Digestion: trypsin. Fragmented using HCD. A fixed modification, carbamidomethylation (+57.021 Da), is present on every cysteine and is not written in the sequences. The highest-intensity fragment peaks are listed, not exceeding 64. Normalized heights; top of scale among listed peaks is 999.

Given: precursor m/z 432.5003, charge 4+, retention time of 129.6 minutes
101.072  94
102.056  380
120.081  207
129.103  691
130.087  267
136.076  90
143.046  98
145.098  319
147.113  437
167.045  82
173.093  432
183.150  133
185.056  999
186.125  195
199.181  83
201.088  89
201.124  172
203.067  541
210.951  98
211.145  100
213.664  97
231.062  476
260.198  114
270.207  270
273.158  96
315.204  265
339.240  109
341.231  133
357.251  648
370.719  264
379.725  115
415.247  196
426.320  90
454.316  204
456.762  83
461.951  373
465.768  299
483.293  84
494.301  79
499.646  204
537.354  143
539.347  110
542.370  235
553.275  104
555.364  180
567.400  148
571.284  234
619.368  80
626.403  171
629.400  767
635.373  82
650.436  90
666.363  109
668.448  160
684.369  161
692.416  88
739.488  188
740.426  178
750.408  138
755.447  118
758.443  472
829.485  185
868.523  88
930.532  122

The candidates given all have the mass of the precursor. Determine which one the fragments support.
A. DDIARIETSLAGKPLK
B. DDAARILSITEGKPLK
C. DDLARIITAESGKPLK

Chosen: C (DDLARIITAESGKPLK). Matched b and y ions stand at 10 for A, 6 for B and 18 for C.

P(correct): 0.99
Marked peaks:
m/z 147.11: y1
m/z 260.20: y2
m/z 357.25: y3
m/z 542.37: y5
m/z 629.40: y6
m/z 315.20: y6^2
m/z 758.44: y7
m/z 379.73: y7^2
m/z 829.49: y8
m/z 415.25: y8^2
m/z 930.53: y9
m/z 465.77: y9^2
m/z 692.42: y13^2
m/z 461.95: y13^3
m/z 499.65: y14^3
m/z 231.06: b2
m/z 571.28: b5
m/z 684.37: b6
m/z 129.10: y1-H2O
m/z 130.09: y1-NH3
m/z 339.24: y3-H2O
m/z 740.43: y7-H2O
m/z 370.72: y7-H2O^2
m/z 456.76: y9-H2O^2
m/z 553.28: b5-H2O
m/z 666.36: b6-H2O
m/z 203.07: a2
m/z 145.10: int. TA-CO
m/z 173.09: int. TA
m/z 183.15: int. PL-CO
m/z 186.13: int. GK
m/z 201.09: int. AE
m/z 211.15: int. PL
m/z 273.16: int. SGK
m/z 341.23: int. LAR
m/z 454.32: int. LARI
m/z 102.06: Imm-E